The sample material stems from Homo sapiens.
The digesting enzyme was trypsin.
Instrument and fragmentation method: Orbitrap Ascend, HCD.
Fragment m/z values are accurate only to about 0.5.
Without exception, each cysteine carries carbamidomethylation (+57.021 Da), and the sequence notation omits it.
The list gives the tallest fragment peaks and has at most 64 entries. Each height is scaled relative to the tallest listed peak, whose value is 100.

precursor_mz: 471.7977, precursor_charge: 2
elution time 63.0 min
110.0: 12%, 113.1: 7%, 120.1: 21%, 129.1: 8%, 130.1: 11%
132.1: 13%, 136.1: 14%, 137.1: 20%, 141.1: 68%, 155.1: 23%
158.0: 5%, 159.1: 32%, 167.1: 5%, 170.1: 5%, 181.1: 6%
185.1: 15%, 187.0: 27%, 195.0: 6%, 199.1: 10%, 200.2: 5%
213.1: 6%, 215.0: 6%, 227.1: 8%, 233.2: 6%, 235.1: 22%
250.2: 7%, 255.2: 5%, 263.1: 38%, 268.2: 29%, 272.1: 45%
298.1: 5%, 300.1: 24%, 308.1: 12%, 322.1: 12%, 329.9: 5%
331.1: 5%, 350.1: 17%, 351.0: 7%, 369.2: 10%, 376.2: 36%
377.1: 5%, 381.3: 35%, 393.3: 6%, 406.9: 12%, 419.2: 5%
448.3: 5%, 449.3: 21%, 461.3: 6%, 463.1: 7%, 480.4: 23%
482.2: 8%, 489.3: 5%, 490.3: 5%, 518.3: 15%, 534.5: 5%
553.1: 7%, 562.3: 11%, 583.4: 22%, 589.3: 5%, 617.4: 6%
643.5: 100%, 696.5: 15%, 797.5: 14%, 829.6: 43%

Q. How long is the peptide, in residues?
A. It has 7 residues.

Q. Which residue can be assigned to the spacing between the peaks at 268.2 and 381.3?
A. Observed 113.1, residue mass 113.1, matched to leucine or isoleucine (L/I).

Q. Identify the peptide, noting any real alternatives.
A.
- LWYVLLK[Label:13C(6)15N(2)] [high]

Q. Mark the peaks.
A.
imm(Y) 136.1
y(1)-H2O+ 137.1
y(1)+ 155.1
imm(W) 159.1
y(2)-H2O+ 250.2
y(2)+ 268.2
a(2)+ 272.1
b(2)+ 300.1
y(5)++ 322.1
y(3)+ 381.3
y(4)+ 480.4
b(4)+ 562.3
y(5)+ 643.5
y(6)+ 829.6

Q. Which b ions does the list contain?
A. b2 and b4.

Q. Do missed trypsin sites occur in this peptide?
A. Zero missed sites.

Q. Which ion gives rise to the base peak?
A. The peak at m/z 643.5 is y(5)+: the last 5 residues (YVLLK), charge 1+.

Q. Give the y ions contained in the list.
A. y1, y2, y3, y4, y5 and y6.